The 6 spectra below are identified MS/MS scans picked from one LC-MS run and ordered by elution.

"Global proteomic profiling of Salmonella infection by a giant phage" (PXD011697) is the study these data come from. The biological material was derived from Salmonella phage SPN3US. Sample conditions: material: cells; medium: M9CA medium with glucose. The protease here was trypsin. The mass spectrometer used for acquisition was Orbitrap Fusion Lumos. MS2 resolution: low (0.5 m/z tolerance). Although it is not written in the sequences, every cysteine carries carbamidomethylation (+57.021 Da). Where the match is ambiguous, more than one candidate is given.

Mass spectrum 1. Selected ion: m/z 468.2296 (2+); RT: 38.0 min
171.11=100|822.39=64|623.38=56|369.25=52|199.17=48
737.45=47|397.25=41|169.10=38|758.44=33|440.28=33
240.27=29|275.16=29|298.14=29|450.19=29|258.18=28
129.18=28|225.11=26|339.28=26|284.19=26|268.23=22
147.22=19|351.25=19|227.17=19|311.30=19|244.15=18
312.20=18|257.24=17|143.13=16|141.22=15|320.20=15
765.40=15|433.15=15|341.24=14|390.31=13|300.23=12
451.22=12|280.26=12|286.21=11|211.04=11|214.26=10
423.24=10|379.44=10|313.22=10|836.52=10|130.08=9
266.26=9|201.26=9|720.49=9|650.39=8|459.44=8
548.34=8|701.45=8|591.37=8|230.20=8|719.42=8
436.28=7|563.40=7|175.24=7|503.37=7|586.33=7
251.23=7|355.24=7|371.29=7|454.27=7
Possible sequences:
- LGDM(+15.99)LDQK | high, 99%
Chemical formula: C38H66N10O15S | Error: +1.8 ppm | Bond coverage: 7 of 7
Matched peaks:
171.11=100 b2+|822.39=64 y7+|623.38=56 ?|369.25=52 ?|199.17=48 ?
737.45=47 ?|397.25=41 ?|169.10=38 ?|758.44=33 ?|440.28=33 ?
240.27=29 ?|275.16=29 y2+|298.14=29 ?|450.19=29 ?|258.18=28 a3+ or y2-NH3+
129.18=28 y1-H2O+|225.11=26 ?|339.28=26 ?|284.19=26 ?|268.23=22 b3-H2O+
147.22=19 y1+|351.25=19 ?|227.17=19 ?|311.30=19 ?|244.15=18 ?
312.20=18 ?|257.24=17 y2-H2O+|143.13=16 a2+|141.22=15 ?|320.20=15 ?
765.40=15 y6+|433.15=15 b4+|341.24=14 ?|390.31=13 y3+|300.23=12 ?
451.22=12 ?|280.26=12 ?|286.21=11 b3+|211.04=11 ?|214.26=10 ?
423.24=10 ?|379.44=10 ?|313.22=10 ?|836.52=10 ?|130.08=9 ?
266.26=9 ?|201.26=9 ?|720.49=9 ?|650.39=8 y5+|459.44=8 parent-H2O++
548.34=8 ?|701.45=8 ?|591.37=8 ?|230.20=8 ?|719.42=8 ?
436.28=7 ?|563.40=7 ?|175.24=7 ?|503.37=7 y4+|586.33=7 ?
251.23=7 ?|355.24=7 ?|371.29=7 ?|454.27=7 ?

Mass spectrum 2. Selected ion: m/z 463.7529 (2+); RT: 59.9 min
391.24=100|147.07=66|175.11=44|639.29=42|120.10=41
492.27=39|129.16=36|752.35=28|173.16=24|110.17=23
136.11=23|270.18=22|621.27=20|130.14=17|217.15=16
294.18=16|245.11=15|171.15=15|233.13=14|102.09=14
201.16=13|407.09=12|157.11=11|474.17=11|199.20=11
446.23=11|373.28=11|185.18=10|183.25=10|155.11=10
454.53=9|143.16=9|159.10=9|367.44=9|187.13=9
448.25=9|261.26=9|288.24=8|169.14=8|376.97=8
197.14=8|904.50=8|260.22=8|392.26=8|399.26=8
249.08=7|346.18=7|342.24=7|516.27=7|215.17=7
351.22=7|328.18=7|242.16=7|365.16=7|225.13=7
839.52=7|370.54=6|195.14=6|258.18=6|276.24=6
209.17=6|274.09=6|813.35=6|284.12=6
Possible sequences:
- SSLFTPFK | high, 99%
Chemical formula: C45H67N9O12 | Error: +0.4 ppm | Bond coverage: 6 of 7
Matched peaks:
391.24=100 y3+|147.07=66 y1+ or a2+|175.11=44 b2+|639.29=42 y5+|120.10=41 imm. F
492.27=39 y4+|129.16=36 y1-H2O+|752.35=28 y6+|173.16=24 ?|110.17=23 ?
136.11=23 ?|270.18=22 b3-H2O+|621.27=20 ?|130.14=17 ?|217.15=16 ?
294.18=16 y2+|245.11=15 ?|171.15=15 ?|233.13=14 ?|102.09=14 ?
201.16=13 ?|407.09=12 ?|157.11=11 b2-H2O+|474.17=11 ?|199.20=11 ?
446.23=11 ?|373.28=11 y3-H2O+|185.18=10 ?|183.25=10 ?|155.11=10 ?
454.53=9 ?|143.16=9 ?|159.10=9 ?|367.44=9 ?|187.13=9 ?
448.25=9 ?|261.26=9 ?|288.24=8 b3+|169.14=8 ?|376.97=8 y6++
197.14=8 ?|904.50=8 ?|260.22=8 a3+|392.26=8 y3+ iso1|399.26=8 ?
249.08=7 ?|346.18=7 ?|342.24=7 ?|516.27=7 ?|215.17=7 ?
351.22=7 ?|328.18=7 ?|242.16=7 ?|365.16=7 ?|225.13=7 ?
839.52=7 y7+|370.54=6 ?|195.14=6 ?|258.18=6 ?|276.24=6 y2-H2O+
209.17=6 ?|274.09=6 ?|813.35=6 ?|284.12=6 ?

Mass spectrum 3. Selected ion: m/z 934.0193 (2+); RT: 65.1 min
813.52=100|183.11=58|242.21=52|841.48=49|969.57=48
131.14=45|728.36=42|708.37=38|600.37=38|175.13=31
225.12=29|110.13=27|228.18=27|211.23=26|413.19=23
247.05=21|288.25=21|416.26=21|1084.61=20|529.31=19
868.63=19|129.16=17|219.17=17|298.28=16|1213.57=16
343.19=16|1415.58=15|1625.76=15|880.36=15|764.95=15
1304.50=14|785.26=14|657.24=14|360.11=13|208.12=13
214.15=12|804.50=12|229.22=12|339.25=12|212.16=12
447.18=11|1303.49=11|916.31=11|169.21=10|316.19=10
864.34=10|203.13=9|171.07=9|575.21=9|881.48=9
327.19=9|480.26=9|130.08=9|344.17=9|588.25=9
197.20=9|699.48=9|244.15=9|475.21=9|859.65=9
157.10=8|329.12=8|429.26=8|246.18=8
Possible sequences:
- LQPLSDEDKLQALQLR | high, 99%
Chemical formula: C81H139N23O27 | Error: +1.6 ppm | Bond coverage: 13 of 15
Matched peaks:
813.52=100 y14++|183.11=58 ?|242.21=52 b2+|841.48=49 y7+|969.57=48 y8+
131.14=45 ?|728.36=42 y6+|708.37=38 y12++|600.37=38 y5+|175.13=31 y1+
225.12=29 b2-NH3+|110.13=27 ?|228.18=27 ?|211.23=26 ?|413.19=23 ?
247.05=21 ?|288.25=21 y2+|416.26=21 y3+|1084.61=20 y9+|529.31=19 y4+
868.63=19 y15-H2O++|129.16=17 ?|219.17=17 ?|298.28=16 ?|1213.57=16 y10+
343.19=16 ?|1415.58=15 y12+|1625.76=15 y14+|880.36=15 b8-H2O+|764.95=15 y13++
1304.50=14 ?|785.26=14 ?|657.24=14 ?|360.11=13 ?|208.12=13 ?
214.15=12 a2+|804.50=12 ?|229.22=12 ?|339.25=12 b3+|212.16=12 ?
447.18=11 ?|1303.49=11 ?|916.31=11 ?|169.21=10 ?|316.19=10 ?
864.34=10 ?|203.13=9 ?|171.07=9 ?|575.21=9 ?|881.48=9 b8-H2O+ iso1
327.19=9 ?|480.26=9 ?|130.08=9 ?|344.17=9 ?|588.25=9 ?
197.20=9 ?|699.48=9 y12-H2O++|244.15=9 ?|475.21=9 ?|859.65=9 ?
157.10=8 y1-H2O+|329.12=8 ?|429.26=8 ?|246.18=8 ?

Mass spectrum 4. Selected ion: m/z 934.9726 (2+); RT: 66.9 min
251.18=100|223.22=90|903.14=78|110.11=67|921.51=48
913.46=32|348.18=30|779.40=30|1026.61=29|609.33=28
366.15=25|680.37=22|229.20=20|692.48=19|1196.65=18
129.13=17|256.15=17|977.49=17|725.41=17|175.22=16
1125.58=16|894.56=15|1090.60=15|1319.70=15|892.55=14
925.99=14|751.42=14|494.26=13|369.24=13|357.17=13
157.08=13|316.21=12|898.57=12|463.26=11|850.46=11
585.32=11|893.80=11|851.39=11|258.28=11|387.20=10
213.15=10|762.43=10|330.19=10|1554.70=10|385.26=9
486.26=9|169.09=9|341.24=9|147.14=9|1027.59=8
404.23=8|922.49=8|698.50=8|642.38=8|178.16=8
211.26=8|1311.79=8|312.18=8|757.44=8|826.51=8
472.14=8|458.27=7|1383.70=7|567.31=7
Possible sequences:
- HLDQDAVLSQLNNVM(+15.99)R | high, 99%
Chemical formula: C77H129N25O27S | Error: +5.1 ppm | Bond coverage: 9 of 15 | Species: Salmonella phage
Matched peaks:
251.18=100 b2+|223.22=90 a2+|903.14=78 ?|110.11=67 ?|921.51=48 ?
913.46=32 ?|348.18=30 b3-H2O+|779.40=30 b7+|1026.61=29 ?|609.33=28 b5+
366.15=25 b3+|680.37=22 b6+|229.20=20 ?|692.48=19 ?|1196.65=18 ?
129.13=17 ?|256.15=17 ?|977.49=17 y8+|725.41=17 ?|175.22=16 y1+
1125.58=16 ?|894.56=15 ?|1090.60=15 y9+|1319.70=15 ?|892.55=14 b8+
925.99=14 parent-H2O++|751.42=14 a7+|494.26=13 b4+|369.24=13 ?|357.17=13 ?
157.08=13 y1-H2O+|316.21=12 ?|898.57=12 ?|463.26=11 ?|850.46=11 ?
585.32=11 ?|893.80=11 ?|851.39=11 ?|258.28=11 ?|387.20=10 ?
213.15=10 ?|762.43=10 y6+|330.19=10 ?|1554.70=10 ?|385.26=9 ?
486.26=9 ?|169.09=9 ?|341.24=9 ?|147.14=9 ?|1027.59=8 ?
404.23=8 y3-NH3+|922.49=8 ?|698.50=8 ?|642.38=8 ?|178.16=8 ?
211.26=8 ?|1311.79=8 ?|312.18=8 ?|757.44=8 ?|826.51=8 ?
472.14=8 ?|458.27=7 ?|1383.70=7 ?|567.31=7 ?

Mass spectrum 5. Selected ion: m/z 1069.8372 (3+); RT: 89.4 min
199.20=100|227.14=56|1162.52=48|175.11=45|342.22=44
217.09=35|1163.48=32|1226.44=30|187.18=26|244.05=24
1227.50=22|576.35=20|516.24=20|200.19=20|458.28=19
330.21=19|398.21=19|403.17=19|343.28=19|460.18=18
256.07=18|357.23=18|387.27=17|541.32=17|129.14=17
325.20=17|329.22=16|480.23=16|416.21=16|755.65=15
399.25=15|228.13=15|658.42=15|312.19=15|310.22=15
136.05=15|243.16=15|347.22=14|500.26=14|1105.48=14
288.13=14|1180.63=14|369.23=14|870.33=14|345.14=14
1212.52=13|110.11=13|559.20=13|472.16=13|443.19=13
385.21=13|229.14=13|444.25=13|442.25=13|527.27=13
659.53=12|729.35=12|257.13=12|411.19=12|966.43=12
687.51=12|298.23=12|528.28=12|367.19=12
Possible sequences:
- ILDTGEGVTLNEIDNLHFPYM(+15.99)NETQGDR | fairly high, 90%
Chemical formula: C137H211N37O50S | Error: +2.2 ppm | Bond coverage: 12 of 27
Matched peaks:
199.20=100 a2+|227.14=56 b2+|1162.52=48 ?|175.11=45 y1+|342.22=44 b3+
217.09=35 ?|1163.48=32 ?|1226.44=30 y10+|187.18=26 ?|244.05=24 ?
1227.50=22 y10+ iso1|576.35=20 y5+|516.24=20 ?|200.19=20 ?|458.28=19 ?
330.21=19 ?|398.21=19 ?|403.17=19 ?|343.28=19 ?|460.18=18 ?
256.07=18 ?|357.23=18 ?|387.27=17 ?|541.32=17 ?|129.14=17 ?
325.20=17 ?|329.22=16 ?|480.23=16 ?|416.21=16 ?|755.65=15 ?
399.25=15 ?|228.13=15 ?|658.42=15 ?|312.19=15 ?|310.22=15 ?
136.05=15 imm. Y|243.16=15 ?|347.22=14 y3+|500.26=14 b5+|1105.48=14 y18++
288.13=14 ?|1180.63=14 ?|369.23=14 ?|870.33=14 ?|345.14=14 ?
1212.52=13 y20++|110.11=13 imm. H|559.20=13 y5-NH3+|472.16=13 ?|443.19=13 b4+
385.21=13 ?|229.14=13 ?|444.25=13 ?|442.25=13 ?|527.27=13 ?
659.53=12 ?|729.35=12 ?|257.13=12 ?|411.19=12 ?|966.43=12 y8+
687.51=12 y11++|298.23=12 ?|528.28=12 ?|367.19=12 ?

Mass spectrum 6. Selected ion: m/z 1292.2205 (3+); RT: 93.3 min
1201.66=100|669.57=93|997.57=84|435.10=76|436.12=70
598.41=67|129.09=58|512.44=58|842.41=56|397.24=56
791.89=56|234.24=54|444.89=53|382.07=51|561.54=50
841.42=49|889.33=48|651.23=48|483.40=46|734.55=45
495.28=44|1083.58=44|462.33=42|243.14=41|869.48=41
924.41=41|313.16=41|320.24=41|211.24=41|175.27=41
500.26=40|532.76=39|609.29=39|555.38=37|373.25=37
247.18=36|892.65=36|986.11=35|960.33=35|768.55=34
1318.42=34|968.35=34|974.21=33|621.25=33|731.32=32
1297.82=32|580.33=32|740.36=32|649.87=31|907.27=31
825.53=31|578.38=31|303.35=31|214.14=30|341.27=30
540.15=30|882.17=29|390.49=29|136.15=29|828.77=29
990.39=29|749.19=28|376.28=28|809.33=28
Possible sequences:
- NQDNHSINSQNGDGVGYTM(+15.99)AYEFDGFGVTAAYSNSK | fairly high, 90%
Chemical formula: C164H236N46O62S | Error: -1.3 ppm | Bond coverage: 10 of 35
Matched peaks:
1201.66=100 y12+|669.57=93 ?|997.57=84 y10+|435.10=76 ?|436.12=70 ?
598.41=67 y5+|129.09=58 ?|512.44=58 ?|842.41=56 ?|397.24=56 ?
791.89=56 ?|234.24=54 y2+|444.89=53 ?|382.07=51 ?|561.54=50 ?
841.42=49 y8+|889.33=48 ?|651.23=48 ?|483.40=46 ?|734.55=45 ?
495.28=44 ?|1083.58=44 ?|462.33=42 b8++|243.14=41 b2+|869.48=41 ?
924.41=41 ?|313.16=41 ?|320.24=41 ?|211.24=41 ?|175.27=41 ?
500.26=40 ?|532.76=39 ?|609.29=39 b5+|555.38=37 ?|373.25=37 ?
247.18=36 ?|892.65=36 ?|986.11=35 ?|960.33=35 ?|768.55=34 ?
1318.42=34 ?|968.35=34 ?|974.21=33 ?|621.25=33 ?|731.32=32 ?
1297.82=32 ?|580.33=32 ?|740.36=32 y7+|649.87=31 ?|907.27=31 ?
825.53=31 ?|578.38=31 ?|303.35=31 ?|214.14=30 ?|341.27=30 ?
540.15=30 ?|882.17=29 ?|390.49=29 ?|136.15=29 imm. Y|828.77=29 ?
990.39=29 ?|749.19=28 ?|376.28=28 ?|809.33=28 b7+